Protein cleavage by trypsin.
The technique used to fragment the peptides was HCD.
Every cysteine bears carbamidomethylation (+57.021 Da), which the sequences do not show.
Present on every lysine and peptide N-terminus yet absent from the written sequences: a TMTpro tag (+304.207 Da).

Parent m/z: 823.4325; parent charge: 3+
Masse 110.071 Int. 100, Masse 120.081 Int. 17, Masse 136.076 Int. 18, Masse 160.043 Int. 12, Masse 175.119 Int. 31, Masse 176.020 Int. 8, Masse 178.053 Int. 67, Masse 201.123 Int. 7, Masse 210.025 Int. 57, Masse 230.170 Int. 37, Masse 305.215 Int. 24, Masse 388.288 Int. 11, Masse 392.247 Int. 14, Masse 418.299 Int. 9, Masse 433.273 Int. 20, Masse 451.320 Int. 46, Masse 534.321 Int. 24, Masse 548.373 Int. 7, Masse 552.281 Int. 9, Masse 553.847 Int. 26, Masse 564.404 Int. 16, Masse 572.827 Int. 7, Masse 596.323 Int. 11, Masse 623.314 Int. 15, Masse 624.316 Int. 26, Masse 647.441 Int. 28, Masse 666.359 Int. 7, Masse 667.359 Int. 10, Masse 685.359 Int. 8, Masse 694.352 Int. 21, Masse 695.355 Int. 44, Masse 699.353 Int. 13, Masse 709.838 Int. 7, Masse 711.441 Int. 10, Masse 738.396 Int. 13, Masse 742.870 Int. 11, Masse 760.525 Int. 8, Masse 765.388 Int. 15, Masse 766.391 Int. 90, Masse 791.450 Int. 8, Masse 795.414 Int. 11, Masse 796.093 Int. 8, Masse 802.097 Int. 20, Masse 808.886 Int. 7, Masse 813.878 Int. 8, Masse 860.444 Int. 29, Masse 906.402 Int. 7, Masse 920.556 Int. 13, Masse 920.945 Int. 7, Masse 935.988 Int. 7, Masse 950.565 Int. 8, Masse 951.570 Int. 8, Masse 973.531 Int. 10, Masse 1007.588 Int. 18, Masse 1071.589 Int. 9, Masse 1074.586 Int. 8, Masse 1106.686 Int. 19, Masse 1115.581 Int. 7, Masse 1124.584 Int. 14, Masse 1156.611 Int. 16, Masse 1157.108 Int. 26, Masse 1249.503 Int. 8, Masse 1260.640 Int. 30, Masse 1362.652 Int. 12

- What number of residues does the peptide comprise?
  It contains 16 residues.

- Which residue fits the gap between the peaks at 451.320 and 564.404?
  Gap of 113.084 observed, consistent with residue mass 113.084 for leucine or isoleucine (L/I).

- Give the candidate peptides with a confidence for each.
  - QTPNDLTGEHSCIM(+15.99)LK (confidence 99%)

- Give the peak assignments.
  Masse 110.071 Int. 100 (immonium H), Masse 120.081 Int. 17 (n/a), Masse 136.076 Int. 18 (n/a), Masse 160.043 Int. 12 (n/a), Masse 175.119 Int. 31 (n/a), Masse 176.020 Int. 8 (n/a), Masse 178.053 Int. 67 (n/a), Masse 201.123 Int. 7 (n/a), Masse 210.025 Int. 57 (n/a), Masse 230.170 Int. 37 (n/a), Masse 305.215 Int. 24 (tag ion), Masse 388.288 Int. 11 (n/a), Masse 392.247 Int. 14 (n/a), Masse 418.299 Int. 9 (n/a), Masse 433.273 Int. 20 (b1), Masse 451.320 Int. 46 (y1), Masse 534.321 Int. 24 (b2), Masse 548.373 Int. 7 (n/a), Masse 552.281 Int. 9 (n/a), Masse 553.847 Int. 26 (n/a), Masse 564.404 Int. 16 (y2), Masse 572.827 Int. 7 (n/a), Masse 596.323 Int. 11 (n/a), Masse 623.314 Int. 15 (n/a), Masse 624.316 Int. 26 (n/a), Masse 647.441 Int. 28 (y3-CH4SO), Masse 666.359 Int. 7 (n/a), Masse 667.359 Int. 10 (n/a), Masse 685.359 Int. 8 (n/a), Masse 694.352 Int. 21 (n/a), Masse 695.355 Int. 44 (n/a), Masse 699.353 Int. 13 (b10(2+)), Masse 709.838 Int. 7 (n/a), Masse 711.441 Int. 10 (y3), Masse 738.396 Int. 13 (n/a), Masse 742.870 Int. 11 (b11(2+)), Masse 760.525 Int. 8 (y4-CH4SO), Masse 765.388 Int. 15 (n/a), Masse 766.391 Int. 90 (n/a), Masse 791.450 Int. 8 (n/a), Masse 795.414 Int. 11 (n/a), Masse 796.093 Int. 8 (n/a), Masse 802.097 Int. 20 (prec-CH4SO(3+)), Masse 808.886 Int. 7 (n/a), Masse 813.878 Int. 8 (b12-H2O(2+)), Masse 860.444 Int. 29 (b5), Masse 906.402 Int. 7 (n/a), Masse 920.556 Int. 13 (y5-CH4SO), Masse 920.945 Int. 7 (n/a), Masse 935.988 Int. 7 (n/a), Masse 950.565 Int. 8 (n/a), Masse 951.570 Int. 8 (n/a), Masse 973.531 Int. 10 (b6), Masse 1007.588 Int. 18 (y6-CH4SO), Masse 1071.589 Int. 9 (y6), Masse 1074.586 Int. 8 (b7), Masse 1106.686 Int. 19 (n/a), Masse 1115.581 Int. 7 (n/a), Masse 1124.584 Int. 14 (n/a), Masse 1156.611 Int. 16 (n/a), Masse 1157.108 Int. 26 (n/a), Masse 1249.503 Int. 8 (n/a), Masse 1260.640 Int. 30 (b9), Masse 1362.652 Int. 12 (n/a)

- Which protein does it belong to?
  RNA cytidine acetyltransferase (Nat10, Q8K224, Mus musculus), residues 735 to 750.